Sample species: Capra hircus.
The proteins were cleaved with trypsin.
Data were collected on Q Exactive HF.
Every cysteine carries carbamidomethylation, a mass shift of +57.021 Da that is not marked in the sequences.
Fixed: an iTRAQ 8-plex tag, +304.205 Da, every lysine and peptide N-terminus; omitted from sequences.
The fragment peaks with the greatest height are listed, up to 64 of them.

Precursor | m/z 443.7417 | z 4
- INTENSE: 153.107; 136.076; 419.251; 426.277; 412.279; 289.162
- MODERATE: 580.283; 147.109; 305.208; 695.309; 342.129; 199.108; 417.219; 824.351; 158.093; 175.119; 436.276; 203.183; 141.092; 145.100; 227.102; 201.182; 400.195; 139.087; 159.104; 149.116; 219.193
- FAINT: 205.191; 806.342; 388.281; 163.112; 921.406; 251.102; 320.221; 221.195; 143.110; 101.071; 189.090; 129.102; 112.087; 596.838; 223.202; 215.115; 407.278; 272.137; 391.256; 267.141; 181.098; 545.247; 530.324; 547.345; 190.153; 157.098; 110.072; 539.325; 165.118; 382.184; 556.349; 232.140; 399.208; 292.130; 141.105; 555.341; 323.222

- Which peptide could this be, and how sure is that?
  NKPEDYQGGR (confident, 99%)

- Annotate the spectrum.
  Imm-Q 101.071
Imm-R-17 112.087
Imm-Y 136.076
y1-17 158.093
y1 175.119
PE-28 internal 199.108
y2-17 215.115
PE internal 227.102
y2 232.140
y3-17 272.137
y3 289.162
YQ internal 292.130
PED internal 342.129
a1 391.256
y4-18 399.208
y4-17 400.195
y4 417.219
b1 419.251
b2(2+) 426.277
b4-18(2+) 530.324
b4(2+) 539.325
y5 580.283
b5(2+) 596.838
y6 695.309
y7-18 806.342
y7 824.351
y8 921.406